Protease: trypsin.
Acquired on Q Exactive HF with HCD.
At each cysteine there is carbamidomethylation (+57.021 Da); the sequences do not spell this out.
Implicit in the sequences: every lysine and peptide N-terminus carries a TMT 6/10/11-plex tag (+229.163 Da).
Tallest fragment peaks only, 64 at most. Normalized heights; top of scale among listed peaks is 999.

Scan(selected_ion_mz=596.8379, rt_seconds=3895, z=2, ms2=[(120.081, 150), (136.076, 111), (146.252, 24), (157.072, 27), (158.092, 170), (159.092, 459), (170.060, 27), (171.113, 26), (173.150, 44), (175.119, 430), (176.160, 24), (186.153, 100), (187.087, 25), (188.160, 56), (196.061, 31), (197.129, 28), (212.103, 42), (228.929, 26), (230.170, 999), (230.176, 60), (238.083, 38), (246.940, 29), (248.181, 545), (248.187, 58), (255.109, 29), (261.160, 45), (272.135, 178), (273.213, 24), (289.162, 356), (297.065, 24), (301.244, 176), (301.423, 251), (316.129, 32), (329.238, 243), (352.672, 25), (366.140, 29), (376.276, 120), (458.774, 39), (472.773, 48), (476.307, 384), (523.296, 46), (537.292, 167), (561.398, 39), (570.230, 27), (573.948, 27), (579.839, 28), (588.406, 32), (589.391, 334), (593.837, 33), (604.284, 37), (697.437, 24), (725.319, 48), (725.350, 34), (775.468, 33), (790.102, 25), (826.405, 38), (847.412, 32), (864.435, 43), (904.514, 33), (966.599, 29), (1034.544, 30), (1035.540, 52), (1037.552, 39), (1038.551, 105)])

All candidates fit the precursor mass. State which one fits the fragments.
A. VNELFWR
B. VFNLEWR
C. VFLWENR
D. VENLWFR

C, which is VFLWENR. The number of matched b and y ions is 3 for A, 4 for B, 9 for C and 3 for D.

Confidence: confident
Fragment assignments: 120.081 immonium F | 158.092 y1-NH3 | 159.092 immonium W | 175.119 y1 | 230.170 cleaved tag | 261.160 internal FL | 272.135 y2-NH3 | 289.162 y2 | 301.244 a1 | 316.129 internal WE | 329.238 b1 | 476.307 b2 | 561.398 a3 | 589.391 b3 | 604.284 y4 | 775.468 b4 | 847.412 y6-NH3 | 864.435 y6 | 904.514 b5